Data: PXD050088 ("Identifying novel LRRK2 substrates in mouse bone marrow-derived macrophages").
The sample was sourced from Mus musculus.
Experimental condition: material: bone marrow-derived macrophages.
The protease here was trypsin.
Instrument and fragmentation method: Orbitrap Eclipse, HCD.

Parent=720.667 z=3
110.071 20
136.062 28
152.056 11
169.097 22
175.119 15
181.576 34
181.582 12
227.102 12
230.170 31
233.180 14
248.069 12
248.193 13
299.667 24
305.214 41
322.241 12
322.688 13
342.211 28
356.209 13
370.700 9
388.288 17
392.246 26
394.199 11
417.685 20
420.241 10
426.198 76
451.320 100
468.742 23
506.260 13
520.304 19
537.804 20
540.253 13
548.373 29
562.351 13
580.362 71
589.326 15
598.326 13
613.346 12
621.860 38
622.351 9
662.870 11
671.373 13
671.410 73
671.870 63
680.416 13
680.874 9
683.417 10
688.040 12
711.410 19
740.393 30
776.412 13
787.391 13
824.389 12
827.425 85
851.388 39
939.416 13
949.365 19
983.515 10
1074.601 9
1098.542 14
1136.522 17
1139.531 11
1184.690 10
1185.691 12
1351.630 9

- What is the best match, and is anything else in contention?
  [TMTpro]-SQS[Phospho]M[Oxidation]DIDGVSC[Carbamidomethyl]EK[TMTpro]
Match confidence: high, 99%
Could also be: none close

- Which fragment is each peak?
  305.214 → intact tag
370.700 → y3²⁺
392.246 → b1
451.320 → y1
520.304 → b2
562.351 → y2-H2O
580.362 → y2
589.326 → b3-H3PO4
740.393 → y3
827.425 → y4
851.388 → b5-H3PO4
949.365 → b5
983.515 → y6
1098.542 → y7
1136.522 → b8-H3PO4

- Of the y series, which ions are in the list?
  y1, y2, y3, y4, y6 and y7.